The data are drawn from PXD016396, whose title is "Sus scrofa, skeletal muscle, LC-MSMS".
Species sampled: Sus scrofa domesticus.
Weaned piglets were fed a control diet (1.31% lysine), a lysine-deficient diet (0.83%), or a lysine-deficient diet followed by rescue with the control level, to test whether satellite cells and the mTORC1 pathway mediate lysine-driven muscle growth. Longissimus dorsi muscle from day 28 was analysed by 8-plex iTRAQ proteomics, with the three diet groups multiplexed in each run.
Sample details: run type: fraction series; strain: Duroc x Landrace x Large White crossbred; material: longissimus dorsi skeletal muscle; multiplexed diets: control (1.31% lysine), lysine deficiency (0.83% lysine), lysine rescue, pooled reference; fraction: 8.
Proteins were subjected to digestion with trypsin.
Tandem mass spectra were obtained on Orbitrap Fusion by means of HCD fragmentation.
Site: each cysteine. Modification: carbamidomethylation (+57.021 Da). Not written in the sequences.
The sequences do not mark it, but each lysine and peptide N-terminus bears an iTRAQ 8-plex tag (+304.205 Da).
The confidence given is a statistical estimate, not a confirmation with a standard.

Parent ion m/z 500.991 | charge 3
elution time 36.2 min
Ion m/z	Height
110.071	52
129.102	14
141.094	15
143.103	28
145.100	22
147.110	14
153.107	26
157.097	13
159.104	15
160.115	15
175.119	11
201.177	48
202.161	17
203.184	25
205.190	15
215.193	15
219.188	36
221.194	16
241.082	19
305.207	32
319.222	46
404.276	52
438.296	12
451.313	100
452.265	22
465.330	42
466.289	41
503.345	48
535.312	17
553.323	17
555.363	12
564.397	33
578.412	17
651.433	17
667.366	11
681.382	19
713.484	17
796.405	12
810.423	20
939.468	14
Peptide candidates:
- VVPLHSLK (99%)
PTMs: only the fixed ones
Elemental formula: C56[13C]14H121N17[15N]2O16
Cleavages seen: 6 of 7
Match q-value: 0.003
Peak identities:
- immonium H, 110.071
- b(1), 404.276
- y(1), 451.313
- b(2), 503.345
- y(2), 564.397
- y(3), 651.433
- b(4), 713.484